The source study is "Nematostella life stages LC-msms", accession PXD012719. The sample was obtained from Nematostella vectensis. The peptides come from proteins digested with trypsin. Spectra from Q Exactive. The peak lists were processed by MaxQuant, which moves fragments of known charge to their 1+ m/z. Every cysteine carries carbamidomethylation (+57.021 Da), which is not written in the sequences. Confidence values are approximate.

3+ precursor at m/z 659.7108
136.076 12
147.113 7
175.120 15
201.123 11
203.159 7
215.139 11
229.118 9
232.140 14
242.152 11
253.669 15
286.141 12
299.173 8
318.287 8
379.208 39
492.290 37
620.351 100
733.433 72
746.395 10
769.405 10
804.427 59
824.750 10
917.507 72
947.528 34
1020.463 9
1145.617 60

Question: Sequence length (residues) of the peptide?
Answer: Residue count: 18.

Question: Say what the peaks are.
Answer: y1 = 175.120, y2 = 232.140, y3 = 379.208, y4 = 492.290, y5 = 620.351, y6 = 733.433, y8 = 947.528, b8 = 804.427, b9 = 917.507, b11 = 1145.617, int. DL-CO = 201.123, int. DL = 229.118, int. DLG = 286.141

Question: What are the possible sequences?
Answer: KGSFVDLGILDVLQIFGR (0.99)

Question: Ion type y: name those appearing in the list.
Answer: y1, y2, y3, y4, y5, y6 and y8.

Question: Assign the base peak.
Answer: Identity of m/z 620.351: y5 - the last 5 residues (QIFGR), charge 1+.

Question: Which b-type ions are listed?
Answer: b8, b9 and b11.